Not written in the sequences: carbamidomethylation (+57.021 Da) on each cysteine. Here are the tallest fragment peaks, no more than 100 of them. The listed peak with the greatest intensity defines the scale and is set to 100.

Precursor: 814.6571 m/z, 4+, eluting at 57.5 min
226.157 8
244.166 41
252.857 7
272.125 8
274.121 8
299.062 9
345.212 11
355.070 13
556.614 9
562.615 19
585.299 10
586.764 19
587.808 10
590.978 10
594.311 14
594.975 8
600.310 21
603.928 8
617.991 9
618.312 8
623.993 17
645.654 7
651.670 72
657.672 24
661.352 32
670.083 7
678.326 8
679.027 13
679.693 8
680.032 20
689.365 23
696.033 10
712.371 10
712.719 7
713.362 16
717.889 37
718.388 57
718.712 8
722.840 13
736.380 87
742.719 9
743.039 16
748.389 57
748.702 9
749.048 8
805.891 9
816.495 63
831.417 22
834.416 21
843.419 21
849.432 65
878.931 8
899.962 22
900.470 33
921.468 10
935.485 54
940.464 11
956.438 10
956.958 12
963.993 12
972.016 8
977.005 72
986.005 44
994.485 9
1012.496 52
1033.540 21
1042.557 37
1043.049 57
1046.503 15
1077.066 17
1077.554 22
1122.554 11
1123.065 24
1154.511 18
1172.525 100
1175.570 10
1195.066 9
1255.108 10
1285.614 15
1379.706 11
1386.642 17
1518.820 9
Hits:
#1 NAQNRPEHVKPSPETLATICYTSGTTGTPK	0.90
PTMs: only the fixed ones | Elemental formula: C138H223N41O48S | Share of listed intensity explained: 53% | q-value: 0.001 | Protein: Long-chain-fatty-acid--CoA ligase (WBGene00095961, A0A2A6CB17) | Species: Pristionchus pacificus | Order not shown by the fragments: N1-V9, P11-T15, G24-G27, P29-K30
Annotation: y2 at 244.166 | internal IC at 274.121 | y3 at 345.212 | b15(3+) at 562.615 | y11(2+) at 586.764 | b10(2+) at 587.808 | b16(3+) at 600.310 | b17(3+) at 623.993 | b18(3+) at 657.672 | y7 at 661.352 | y8 at 748.389 | b20(3+) at 748.702 | y9-H2O at 831.417 | b15-H2O(2+) at 834.416 | b15(2+) at 843.419 | y9 at 849.432 | b16(2+) at 899.962 | b16(2+) iso1 at 900.470 | b17(2+) at 935.485 | y18-H2O(2+) at 940.464 | b18-H2O(2+) at 977.005 | b18(2+) at 986.005 | y10-H2O at 994.485 | y10 at 1012.496 | b19-H2O(2+) at 1033.540 | b19(2+) at 1042.557 | b9 at 1046.503 | b20(2+) at 1122.554 | b20(2+) iso1 at 1123.065 | y11-H2O at 1154.511 | y11 at 1172.525 | y12 at 1285.614 | y13 at 1386.642

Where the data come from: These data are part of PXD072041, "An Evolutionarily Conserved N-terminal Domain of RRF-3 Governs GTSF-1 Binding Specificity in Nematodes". Organisms in this study: Caenorhabditis briggsae and Pristionchus pacificus. Recorded for this sample: material: whole animals (gravid adults); genotype: wild type; treatment: IgG control (rabbit IgG); time: adult; extract: immunoprecipitation. The enzyme used for digestion was trypsin. Mass spectrometer: Q Exactive Plus. Fragmentation method: HCD.